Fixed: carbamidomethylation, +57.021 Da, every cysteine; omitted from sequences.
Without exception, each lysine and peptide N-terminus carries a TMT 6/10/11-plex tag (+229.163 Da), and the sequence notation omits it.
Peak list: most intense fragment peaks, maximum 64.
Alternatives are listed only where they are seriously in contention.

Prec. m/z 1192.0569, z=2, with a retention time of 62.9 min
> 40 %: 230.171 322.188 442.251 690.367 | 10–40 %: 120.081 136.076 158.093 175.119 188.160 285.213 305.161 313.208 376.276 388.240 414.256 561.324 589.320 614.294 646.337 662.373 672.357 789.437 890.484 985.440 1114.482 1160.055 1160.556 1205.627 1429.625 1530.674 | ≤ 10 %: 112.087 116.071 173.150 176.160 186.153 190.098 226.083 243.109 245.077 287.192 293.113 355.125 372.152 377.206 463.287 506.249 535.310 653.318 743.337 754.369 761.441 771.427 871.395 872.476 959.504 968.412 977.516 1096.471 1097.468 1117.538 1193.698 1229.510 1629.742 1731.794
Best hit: M[+15.9949]EFTVTSLDENQEYEFR
Confidence: 99%
Alternative assignments: none in contention
PTMs: oxidation on M1
Theoretical neutral mass: 2382.0888 Da
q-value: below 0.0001
Source protein: Titin (Ttn, A2ASS6)
Taxon: Mus musculus
Order not fixed by the main ion series: S7-L8, Y14-E15
Peak labels: whole tag (230.171), b2-64 (442.251), y2 (322.188), b4-64 (690.367), y1 (175.119), y8 (1114.482), b3-64 (589.320), y4 (614.294), b5-64 (789.437), precursor-64^2+i (1160.556), y1-17 (158.093), y7 (985.440), y2-17 (305.161), b6-64 (890.484), F immonium (120.081), y12 (1530.674), y11 (1429.625), Y immonium (136.076), b9-64 (1205.627), precursor-64^2 (1160.055), b1 (377.206), y13 (1629.742), b2 (506.249), y9 (1229.510), y7-17 (968.412), R-17 immonium (112.087), ENQ internal (372.152), b7-64 (977.516), y8-18+i (1097.468), y8-18 (1096.471), b4 (754.369), y5 (743.337), b3 (653.318), y6 (871.395)

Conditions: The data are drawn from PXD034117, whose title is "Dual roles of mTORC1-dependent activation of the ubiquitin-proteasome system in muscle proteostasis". The sample derives from Mus musculus. The peptides come from proteins digested with trypsin. The mass spectrometer used for acquisition was Q Exactive HF.